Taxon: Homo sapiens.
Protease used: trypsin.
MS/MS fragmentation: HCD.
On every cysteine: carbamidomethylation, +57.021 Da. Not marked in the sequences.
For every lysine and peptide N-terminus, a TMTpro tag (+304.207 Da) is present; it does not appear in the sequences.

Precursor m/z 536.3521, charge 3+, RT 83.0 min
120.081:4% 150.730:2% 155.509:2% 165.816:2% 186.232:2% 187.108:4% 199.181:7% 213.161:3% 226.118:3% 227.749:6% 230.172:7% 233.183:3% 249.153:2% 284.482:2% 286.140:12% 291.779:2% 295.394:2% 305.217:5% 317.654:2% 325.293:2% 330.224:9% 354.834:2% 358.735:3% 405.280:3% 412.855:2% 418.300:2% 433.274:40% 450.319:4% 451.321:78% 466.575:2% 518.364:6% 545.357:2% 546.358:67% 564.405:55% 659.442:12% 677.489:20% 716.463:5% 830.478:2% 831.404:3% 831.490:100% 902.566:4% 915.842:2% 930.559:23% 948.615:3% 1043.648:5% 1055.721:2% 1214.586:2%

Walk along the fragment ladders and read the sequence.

At charge 3+, a precursor m/z of 536.3521 gives a neutral mass of 1606.034 Da.

y series read C-terminus first; origin at water plus a proton (19.018):
y1 451.321: +432.303 = K(+304.21)
y2 564.405: +113.084 = L/I
y3 677.489: +113.084 = L/I
y? 948.615: +271.126 = a gap (could be D + R, in either order)
Delta (MH+ - last y): 658.43 = a gap, not read here

b ladder from the N-terminus, baseline proton = 1.007:
b1 433.274: +432.267 = Q with the terminal +304.21
b2 546.358: +113.084 = L/I
b3 659.442: +113.084 = L/I
b4 716.463: +57.021 = G
b5 831.490: +115.027 = D
b6 930.559: +99.069 = V
b7 1043.648: +113.089 = L/I
From the last b ion to the whole peptide (MH+ - H2O): 545.38 = a gap (could be K(+304.21) + L/I, in either order)

The matching sequence is QILGDVLLK, which has a calculated mass of 1606.031 Da. These steps cannot tell L from I.

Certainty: 99%
Labelled peaks: 831.490 -> b5; 451.321 -> y1; 546.358 -> b2; 564.405 -> y2; 433.274 -> b1; 930.559 -> b6; 677.489 -> y3; 659.442 -> b3; 286.140 -> internal LGD; 518.364 -> a2; 716.463 -> b4; 305.217 -> intact tag; 1043.648 -> b7; 902.566 -> a6; 405.280 -> a1; 948.615 -> y6; 213.161 -> internal VL